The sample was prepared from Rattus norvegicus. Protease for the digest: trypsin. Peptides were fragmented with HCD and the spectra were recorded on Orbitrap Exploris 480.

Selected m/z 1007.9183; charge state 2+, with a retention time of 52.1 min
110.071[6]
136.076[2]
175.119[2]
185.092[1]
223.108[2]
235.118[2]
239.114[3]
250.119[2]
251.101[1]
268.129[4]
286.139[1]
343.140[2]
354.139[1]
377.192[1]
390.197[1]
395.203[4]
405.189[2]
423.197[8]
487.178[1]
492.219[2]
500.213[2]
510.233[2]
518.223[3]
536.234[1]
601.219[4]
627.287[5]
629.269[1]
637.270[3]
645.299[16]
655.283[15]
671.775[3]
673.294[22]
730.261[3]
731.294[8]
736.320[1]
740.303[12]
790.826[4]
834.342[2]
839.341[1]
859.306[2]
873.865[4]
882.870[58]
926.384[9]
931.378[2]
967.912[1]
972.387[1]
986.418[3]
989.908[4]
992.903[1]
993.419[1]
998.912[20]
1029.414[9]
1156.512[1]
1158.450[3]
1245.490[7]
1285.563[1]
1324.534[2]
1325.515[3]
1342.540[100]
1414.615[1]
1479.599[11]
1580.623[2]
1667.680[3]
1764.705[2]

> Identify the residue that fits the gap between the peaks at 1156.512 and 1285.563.
Observed 129.051, residue mass 129.043, matched to glutamate (E).

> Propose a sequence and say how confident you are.
YSPSTHPSEGLEENYC[+45.9877]R
Chance of being right: 99%

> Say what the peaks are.
imm H = 110.07, imm Y = 136.08, y1 = 175.12, int SP = 185.09, a2 = 223.11, int HP = 235.12, int TH = 239.11, b2 = 251.10, int PST-H2O = 268.13, int PST = 286.14, int PSTH = 423.20, y3 = 487.18, b5-H2O = 518.22, b5 = 536.23, y4 = 601.22, a6 = 645.30, b6-H2O = 655.28, y11²⁺ = 671.78, b6 = 673.29, y5 = 730.26, y12-H2O²⁺ = 731.29, y12²⁺ = 740.30, y13²⁺ = 790.83, y14²⁺ = 834.34, y6 = 859.31, y15-H2O²⁺ = 873.87, y15²⁺ = 882.87, y16²⁺ = 926.38, y7 = 972.39, b9 = 986.42, precursor-H2O²⁺ = 998.91, y8 = 1029.41, b11 = 1156.51, y9 = 1158.45, y10 = 1245.49, b12 = 1285.56, y11-H2O = 1324.53, y11-NH3 = 1325.52, y11 = 1342.54, b13 = 1414.62, y12 = 1479.60, y13 = 1580.62, y14 = 1667.68, y15 = 1764.71

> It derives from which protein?
Plasminogen (Plg, Q01177), residues 137 to 153.

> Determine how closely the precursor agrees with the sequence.
Computed m/z 1007.9171, giving +1.2 ppm error.

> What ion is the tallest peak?
Ion y11 is the peak at m/z 1342.540: the last 11 residues (PSEGLEENYCR), charge 1+.

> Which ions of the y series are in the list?
y1, y3, y4, y5, y6, y7, y8, y9, y10, y11, y12, y13, y14, y15 and y16.